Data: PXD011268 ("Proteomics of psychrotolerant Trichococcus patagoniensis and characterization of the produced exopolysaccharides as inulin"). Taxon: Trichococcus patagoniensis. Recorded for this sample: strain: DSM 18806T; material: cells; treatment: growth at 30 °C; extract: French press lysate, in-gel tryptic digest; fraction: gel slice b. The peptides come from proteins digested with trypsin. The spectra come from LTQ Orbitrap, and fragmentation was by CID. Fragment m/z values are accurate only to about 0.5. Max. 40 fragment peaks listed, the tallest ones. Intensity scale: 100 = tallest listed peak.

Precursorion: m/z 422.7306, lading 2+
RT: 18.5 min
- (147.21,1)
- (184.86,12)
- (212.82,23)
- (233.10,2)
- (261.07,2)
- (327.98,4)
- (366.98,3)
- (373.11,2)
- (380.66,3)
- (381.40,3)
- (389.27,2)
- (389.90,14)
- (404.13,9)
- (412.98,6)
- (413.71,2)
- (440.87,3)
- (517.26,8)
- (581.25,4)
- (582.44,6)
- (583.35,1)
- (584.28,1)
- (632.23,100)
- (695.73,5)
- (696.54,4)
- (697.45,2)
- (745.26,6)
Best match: VLDINDR
Reliability: confident, 98%
Chemical formula: C35H61N11O13
Precursor mass error: +1.9 ppm
Backbone bonds with an ion: 4 of 6
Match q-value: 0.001
From protein: Formate--tetrahydrofolate ligase (fhs, A0A2T5IKT3)
Residues: 166-172
Order not shown by the fragments: N5-R7
Peaks accounted for: y5 at 632.23 | b2 at 212.82 | a2 at 184.86 | y3 at 404.13 | y4 at 517.26 | y6 at 745.26 | b3 at 327.98 | y6++ at 373.11